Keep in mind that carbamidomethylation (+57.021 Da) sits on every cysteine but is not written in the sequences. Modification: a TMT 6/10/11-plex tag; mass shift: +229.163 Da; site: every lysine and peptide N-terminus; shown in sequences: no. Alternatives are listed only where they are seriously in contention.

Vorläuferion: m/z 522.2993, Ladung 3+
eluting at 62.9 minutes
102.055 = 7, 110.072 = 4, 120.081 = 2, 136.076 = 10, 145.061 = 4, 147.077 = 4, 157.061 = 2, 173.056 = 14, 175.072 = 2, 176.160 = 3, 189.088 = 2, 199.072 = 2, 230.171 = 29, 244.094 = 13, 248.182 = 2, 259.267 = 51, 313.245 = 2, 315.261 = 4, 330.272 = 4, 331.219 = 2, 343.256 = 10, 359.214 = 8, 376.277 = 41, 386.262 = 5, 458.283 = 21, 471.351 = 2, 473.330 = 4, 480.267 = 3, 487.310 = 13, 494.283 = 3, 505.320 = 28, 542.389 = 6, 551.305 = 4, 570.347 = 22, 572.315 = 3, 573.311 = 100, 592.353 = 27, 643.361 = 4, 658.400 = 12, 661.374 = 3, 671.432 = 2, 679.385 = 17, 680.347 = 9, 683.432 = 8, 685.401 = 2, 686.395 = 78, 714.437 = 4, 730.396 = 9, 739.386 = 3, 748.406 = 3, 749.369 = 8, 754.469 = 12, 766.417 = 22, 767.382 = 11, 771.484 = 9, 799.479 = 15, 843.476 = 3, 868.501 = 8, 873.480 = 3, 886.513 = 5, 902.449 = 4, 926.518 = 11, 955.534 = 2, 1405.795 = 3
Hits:
* IN(deam)DLLSSSEK [almost certain]
Formula: C62[13C]8H119N13[15N]2O24; Monoisotopic mass: 1563.8761 Da; Bonds covered: 9 of 9; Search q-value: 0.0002; Taxon: Bacillus subtilis; Neutral mass: 1563.876 Da; Order not fixed by the main ion series: none
Explained peaks:
573.311: b3
686.395: b4
376.277: y1
230.171: whole tag
505.320: y2
592.353: y3
766.417: y5
458.283: b2
679.385: y4
799.479: b5
487.310: y2-H2O
658.400: a4
343.256: b1
771.484: a5
868.501: b6-H2O
102.055: immonium E
886.513: b6
315.261: a1
147.077: internal SS-CO
661.374: y4-H2O
748.406: y5-H2O
157.061: internal SS-H2O
175.072: internal SS
955.534: b7-H2O

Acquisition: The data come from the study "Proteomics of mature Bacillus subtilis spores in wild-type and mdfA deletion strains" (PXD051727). The sample originates from Bacillus subtilis PY79. Experimental condition: strain: PY79; material: mature spores; extract: high pH reversed-phase peptide fraction; fraction: 3. Protease for the digest: trypsin. Instrument | Orbitrap Fusion.